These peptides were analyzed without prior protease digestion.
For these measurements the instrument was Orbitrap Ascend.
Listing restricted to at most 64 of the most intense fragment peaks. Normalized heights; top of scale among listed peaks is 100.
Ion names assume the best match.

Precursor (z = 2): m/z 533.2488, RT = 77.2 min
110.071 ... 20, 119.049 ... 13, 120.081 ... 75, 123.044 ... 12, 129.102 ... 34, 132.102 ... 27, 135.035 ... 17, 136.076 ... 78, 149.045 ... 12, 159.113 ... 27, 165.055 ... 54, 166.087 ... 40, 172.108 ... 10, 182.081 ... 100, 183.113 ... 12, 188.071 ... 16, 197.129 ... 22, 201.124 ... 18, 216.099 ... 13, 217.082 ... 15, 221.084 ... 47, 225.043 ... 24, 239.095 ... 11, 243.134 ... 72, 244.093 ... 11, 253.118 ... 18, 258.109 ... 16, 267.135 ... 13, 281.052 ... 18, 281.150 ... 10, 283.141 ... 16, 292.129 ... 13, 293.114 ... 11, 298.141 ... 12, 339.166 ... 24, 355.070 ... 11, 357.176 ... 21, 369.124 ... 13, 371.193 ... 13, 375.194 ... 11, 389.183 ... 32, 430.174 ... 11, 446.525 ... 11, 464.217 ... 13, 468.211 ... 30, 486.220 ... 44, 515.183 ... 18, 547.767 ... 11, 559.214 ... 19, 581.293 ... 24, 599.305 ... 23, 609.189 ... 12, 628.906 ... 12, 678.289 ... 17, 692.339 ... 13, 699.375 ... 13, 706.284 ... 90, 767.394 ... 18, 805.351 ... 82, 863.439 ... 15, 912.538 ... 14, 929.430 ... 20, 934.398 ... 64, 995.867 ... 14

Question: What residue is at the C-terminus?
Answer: Leucine or isoleucine, i.e. L/I.

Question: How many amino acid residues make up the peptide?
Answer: Residue count: 8.

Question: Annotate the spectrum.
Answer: 132.10 is y1 +L | 293.11 is b2 +YE | 430.17 is b3 +H | 559.21 is b4 +E | 706.28 is b5 +F | 805.35 is b6 +V | 934.40 is b7 +E | 243.13 is y2-H2O | 678.29 is a5 | 110.07 is Imm-H | 120.08 is Imm-F | 136.08 is Imm-Y

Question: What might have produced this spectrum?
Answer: YEHEFVEL [confident, 99%]
Likely interfering peptide: NELEIPGQY (2+, m/z 531.76): 182.08 is y1 | 244.09 is b2 | 357.18 is b3 | 464.22 is y4 | 486.22 is b4 | 599.31 is b5